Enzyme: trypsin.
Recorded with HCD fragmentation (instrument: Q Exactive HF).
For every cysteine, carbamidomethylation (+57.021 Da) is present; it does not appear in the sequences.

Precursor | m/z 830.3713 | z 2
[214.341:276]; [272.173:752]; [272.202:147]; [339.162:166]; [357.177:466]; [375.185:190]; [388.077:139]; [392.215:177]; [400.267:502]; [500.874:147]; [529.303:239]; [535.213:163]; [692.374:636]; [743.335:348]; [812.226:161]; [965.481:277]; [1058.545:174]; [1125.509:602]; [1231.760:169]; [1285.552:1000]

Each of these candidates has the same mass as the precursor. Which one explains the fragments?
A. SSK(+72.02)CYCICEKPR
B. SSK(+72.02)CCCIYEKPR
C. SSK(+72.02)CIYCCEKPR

Chosen: B (SSK(+72.02)CCCIYEKPR).

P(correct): 0.90
Peak assignments: 272.173 = y(2), 357.177 = b(3)-H2O, 375.185 = b(3), 400.267 = y(3), 529.303 = y(4), 535.213 = b(4), 692.374 = y(5), 743.335 = y(10)++, 965.481 = y(7), 1125.509 = y(8), 1285.552 = y(9)